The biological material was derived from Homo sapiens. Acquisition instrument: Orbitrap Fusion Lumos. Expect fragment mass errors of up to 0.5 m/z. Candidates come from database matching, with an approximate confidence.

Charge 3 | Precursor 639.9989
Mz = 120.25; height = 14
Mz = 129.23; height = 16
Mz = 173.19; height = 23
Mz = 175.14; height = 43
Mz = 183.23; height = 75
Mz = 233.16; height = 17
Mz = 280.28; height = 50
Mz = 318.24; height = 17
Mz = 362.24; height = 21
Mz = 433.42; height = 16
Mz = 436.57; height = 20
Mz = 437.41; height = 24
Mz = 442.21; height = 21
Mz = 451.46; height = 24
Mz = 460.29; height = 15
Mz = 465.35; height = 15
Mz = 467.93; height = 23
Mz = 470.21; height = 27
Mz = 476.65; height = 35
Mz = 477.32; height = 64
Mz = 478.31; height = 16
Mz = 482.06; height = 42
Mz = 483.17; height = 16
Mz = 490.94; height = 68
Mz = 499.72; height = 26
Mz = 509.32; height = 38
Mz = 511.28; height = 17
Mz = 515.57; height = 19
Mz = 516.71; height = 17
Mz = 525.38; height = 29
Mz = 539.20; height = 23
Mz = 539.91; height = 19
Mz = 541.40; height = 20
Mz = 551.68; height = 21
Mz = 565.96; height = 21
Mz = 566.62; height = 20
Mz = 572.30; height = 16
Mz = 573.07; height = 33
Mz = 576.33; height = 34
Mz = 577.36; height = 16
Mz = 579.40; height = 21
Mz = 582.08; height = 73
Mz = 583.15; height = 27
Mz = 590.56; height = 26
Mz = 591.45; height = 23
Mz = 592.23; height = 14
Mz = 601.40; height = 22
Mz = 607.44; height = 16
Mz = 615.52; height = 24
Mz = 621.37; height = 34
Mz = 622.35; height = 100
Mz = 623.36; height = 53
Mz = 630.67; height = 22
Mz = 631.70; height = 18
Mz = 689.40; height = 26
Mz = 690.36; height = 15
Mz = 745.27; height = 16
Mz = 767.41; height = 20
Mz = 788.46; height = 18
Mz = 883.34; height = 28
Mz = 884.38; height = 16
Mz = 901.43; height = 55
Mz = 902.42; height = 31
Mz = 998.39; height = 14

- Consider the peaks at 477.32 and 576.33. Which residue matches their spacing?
  The gap equals 99.01 and corresponds to valine (V), which has a residue mass of 99.07.

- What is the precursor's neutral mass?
  It comes to 1916.975 Da, via (m/z − 1.00728) × 3.

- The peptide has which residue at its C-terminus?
  It is arginine (R).

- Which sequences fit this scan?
  #1 LDKS[Phospho]QIHDIVLVGGSTR 99%

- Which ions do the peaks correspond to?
  175.14 y1 | 477.32 y5 | 576.33 y6 | 689.40 y7 | 788.46 y8 | 901.43 y9 | 451.46 y9²⁺ | 565.96 b9²⁺ | 615.52 b10²⁺ | 582.08 b16³⁺ | 566.62 b10-H3PO4²⁺ | 460.29 b8-H3PO4²⁺ or y5-NH3 | 607.44 p-H3PO4³⁺ | 478.31 y5 13C | 690.36 y7 13C

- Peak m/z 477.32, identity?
  The peak at m/z 477.32 is y5: the last 5 residues (GGSTR), charge 1+.

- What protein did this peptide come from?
  Heat shock cognate 71 kDa protein (HSPA8, P11142), residues 326 to 342.

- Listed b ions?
  b9, b10 and b16.

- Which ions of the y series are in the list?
  y1, y5, y6, y7, y8 and y9.